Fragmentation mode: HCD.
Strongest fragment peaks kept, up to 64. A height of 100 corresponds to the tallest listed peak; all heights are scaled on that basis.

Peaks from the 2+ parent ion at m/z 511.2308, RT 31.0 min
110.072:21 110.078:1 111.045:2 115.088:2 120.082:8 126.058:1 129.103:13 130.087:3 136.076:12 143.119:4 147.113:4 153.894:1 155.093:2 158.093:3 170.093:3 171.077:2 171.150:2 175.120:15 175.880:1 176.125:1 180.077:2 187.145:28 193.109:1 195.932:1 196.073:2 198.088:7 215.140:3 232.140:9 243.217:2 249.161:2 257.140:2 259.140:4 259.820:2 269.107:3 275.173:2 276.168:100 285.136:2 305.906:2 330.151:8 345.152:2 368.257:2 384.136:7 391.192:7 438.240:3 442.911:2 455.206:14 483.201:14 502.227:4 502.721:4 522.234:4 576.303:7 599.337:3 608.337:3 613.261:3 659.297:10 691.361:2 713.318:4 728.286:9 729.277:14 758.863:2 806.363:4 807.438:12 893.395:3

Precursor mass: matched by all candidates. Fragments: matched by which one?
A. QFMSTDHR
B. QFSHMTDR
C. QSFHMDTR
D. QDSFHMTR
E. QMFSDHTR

Choose C, QSFHMDTR.

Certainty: very high
Fragment annotation:
  110.072 H immonium
  120.082 F immonium
  158.093 y1-NH3
  175.120 y1
  176.125 y1 isotope
  198.088 b2-H2O
  257.140 int FH-CO
  259.140 y2-NH3
  269.107 int HM
  276.168 y2
  285.136 int FH
  330.151 y5 2+
  345.152 b3-H2O
  384.136 int HMD
  391.192 y3
  483.201 b4-NH3
  502.227 parent-H2O 2+
  502.721 parent-NH3 2+
  522.234 y4
  613.261 b5-H2O
  659.297 y5
  728.286 b6-H2O
  729.277 b6-NH3
  806.363 y6
  893.395 y7